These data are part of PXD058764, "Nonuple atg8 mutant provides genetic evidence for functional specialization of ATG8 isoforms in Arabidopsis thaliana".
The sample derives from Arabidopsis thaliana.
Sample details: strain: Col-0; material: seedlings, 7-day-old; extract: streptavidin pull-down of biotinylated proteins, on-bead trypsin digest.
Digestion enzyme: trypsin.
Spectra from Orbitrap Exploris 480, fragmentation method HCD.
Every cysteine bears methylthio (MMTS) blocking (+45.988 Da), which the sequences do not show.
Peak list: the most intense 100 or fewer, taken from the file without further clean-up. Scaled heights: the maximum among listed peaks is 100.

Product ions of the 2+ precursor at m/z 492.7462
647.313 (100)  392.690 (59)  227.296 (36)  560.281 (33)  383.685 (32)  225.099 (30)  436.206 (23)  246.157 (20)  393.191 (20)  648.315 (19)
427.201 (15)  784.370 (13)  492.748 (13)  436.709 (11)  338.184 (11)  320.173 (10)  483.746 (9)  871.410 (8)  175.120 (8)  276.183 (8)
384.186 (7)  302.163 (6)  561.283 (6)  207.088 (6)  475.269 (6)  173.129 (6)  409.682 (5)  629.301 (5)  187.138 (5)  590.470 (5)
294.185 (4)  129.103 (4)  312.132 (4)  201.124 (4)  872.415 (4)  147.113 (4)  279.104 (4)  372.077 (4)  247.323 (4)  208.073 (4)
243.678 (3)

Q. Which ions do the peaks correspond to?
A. y1 (175.120), y2 (246.157), y5 (560.281), y6 (647.313), y7 (784.370), y7++ (392.690), y8 (871.410), y8++ (436.206), b2 (201.124), b3 (338.184), y6-H2O (629.301), y7-H2O++ (383.685), y8-H2O++ (427.201), b3-H2O (320.173), a2 (173.129), parent-H2O++ (483.746), parent++ (492.748), int SH-H2O (207.088), int SH (225.099), int SHS (312.132), y7-H2O++ 13C (384.186), y7++ 13C (393.191), y8++ 13C (436.709), y5 13C (561.283), y6 13C (648.315), y8 13C (872.415)

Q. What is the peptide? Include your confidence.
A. LSHSGQEAR (99%)

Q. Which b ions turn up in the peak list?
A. b2 and b3.